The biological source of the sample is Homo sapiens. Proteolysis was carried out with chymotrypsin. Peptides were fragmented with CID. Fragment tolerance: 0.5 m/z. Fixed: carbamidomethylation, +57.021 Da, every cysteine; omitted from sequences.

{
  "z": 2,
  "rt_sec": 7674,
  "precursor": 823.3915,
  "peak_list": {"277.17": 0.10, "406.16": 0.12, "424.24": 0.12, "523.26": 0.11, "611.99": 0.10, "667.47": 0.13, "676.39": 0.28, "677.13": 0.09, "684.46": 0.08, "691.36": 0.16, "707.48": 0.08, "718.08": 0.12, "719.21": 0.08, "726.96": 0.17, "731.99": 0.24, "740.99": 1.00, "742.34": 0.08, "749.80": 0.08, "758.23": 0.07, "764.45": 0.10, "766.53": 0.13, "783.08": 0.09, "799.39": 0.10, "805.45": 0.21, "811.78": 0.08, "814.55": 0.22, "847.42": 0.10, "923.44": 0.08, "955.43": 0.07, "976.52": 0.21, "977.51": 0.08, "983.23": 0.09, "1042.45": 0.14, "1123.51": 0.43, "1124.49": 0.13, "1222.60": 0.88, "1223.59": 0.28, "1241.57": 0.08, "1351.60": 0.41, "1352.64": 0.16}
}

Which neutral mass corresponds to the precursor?
1644.768 Da, from (m/z − 1.00728) × 2.

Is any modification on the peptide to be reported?
Nope.

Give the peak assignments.
424.24 y3
523.26 y4
799.39 y6
955.43 y7
1042.45 y8
749.80 y12²⁺
691.36 b6
847.42 b7
976.52 b8
1123.51 b9
1222.60 b10
611.99 b10²⁺
1351.60 b11
676.39 b11²⁺
277.17 y2-H2O
406.16 y3-H2O
684.46 y11-H2O²⁺
740.99 b12²⁺ or y12-H2O²⁺
814.55 precursor-H2O²⁺
977.51 b8+i
1223.59 b10+i
1352.64 b11+i

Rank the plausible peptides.
  FIEDVSREFVEEF: 99%

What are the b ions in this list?
b6, b7, b8, b9, b10 and b11.